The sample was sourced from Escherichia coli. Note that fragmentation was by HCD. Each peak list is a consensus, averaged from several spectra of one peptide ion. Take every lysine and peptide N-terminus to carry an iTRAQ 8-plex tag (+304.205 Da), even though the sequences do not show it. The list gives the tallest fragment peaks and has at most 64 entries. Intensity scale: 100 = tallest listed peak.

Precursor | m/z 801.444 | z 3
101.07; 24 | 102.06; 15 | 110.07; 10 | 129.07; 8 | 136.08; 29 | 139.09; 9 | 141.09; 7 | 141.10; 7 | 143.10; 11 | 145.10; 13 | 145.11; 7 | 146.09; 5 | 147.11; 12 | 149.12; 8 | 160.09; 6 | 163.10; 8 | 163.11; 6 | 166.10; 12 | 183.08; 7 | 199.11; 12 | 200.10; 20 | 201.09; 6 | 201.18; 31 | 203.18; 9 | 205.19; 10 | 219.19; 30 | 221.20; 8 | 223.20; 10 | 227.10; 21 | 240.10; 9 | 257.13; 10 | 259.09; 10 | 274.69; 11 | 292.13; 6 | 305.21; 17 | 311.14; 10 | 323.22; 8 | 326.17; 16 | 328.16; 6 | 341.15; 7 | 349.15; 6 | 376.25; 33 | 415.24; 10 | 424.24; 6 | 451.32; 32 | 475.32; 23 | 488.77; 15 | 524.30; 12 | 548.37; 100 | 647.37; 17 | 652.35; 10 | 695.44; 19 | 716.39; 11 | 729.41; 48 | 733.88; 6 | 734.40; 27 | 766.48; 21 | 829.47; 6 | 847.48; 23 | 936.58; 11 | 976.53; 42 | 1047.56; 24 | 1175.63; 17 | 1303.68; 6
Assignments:
451.32: y1
548.37: y2
274.69: y2^2
695.44: y3
766.48: y4
936.58: y6
376.25: b1
475.32: b2
647.37: b4
734.40: b5
847.48: b6
976.53: b7
1047.56: b8
1175.63: b9
1303.68: b10
716.39: b5-H2O
829.47: b6-H2O
183.08: internal EA-H2O
200.10: internal AQ
201.09: internal EA
257.13: internal QQ
292.13: internal QY
328.16: internal AQQ
349.15: internal QYG
101.07: Imm-Q
102.06: Imm-E
136.08: Imm-Y
305.21: whole tag
Peptide call: AVGDSLEAQQYGIAFPK (prob. 99%)
Modifications: only the fixed ones
Bonds covered: 14 of 16
Protein match: Glutamine-binding periplasmic protein (glnH, P0AEQ3)
Residues whose order the peaks leave open: G3-D4, G12-I13